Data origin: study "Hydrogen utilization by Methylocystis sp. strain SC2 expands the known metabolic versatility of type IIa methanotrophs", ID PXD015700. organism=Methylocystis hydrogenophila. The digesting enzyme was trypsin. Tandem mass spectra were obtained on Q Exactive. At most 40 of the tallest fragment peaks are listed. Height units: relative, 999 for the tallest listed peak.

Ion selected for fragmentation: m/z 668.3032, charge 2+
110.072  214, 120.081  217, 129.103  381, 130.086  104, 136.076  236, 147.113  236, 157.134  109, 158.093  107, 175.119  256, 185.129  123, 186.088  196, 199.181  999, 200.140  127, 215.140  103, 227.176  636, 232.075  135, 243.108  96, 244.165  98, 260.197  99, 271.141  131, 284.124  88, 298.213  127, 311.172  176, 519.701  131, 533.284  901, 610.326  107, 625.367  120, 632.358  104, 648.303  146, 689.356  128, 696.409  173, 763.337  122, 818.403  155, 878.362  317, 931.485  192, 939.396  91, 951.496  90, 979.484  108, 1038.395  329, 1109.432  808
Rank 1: LLAC(cam)DDDPFNR
Conf.: 99%
Could also be: none
Precursor mass error: -0.5 ppm
Share of listed intensity explained: 59%
Bonds covered: 6 of 10
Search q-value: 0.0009
Neutral mass: 1334.592 Da
Annotated peaks: 120.081 = F immonium, 157.134 = int LA-CO, 158.093 = y1-NH3, 175.119 = y1, 185.129 = int LA, 199.181 = a2, 227.176 = b2, 232.075 = int AC(cam), 298.213 = b3, 519.701 = y8++, 533.284 = y4, 763.337 = y6, 878.362 = y7, 1038.395 = y8, 1109.432 = y9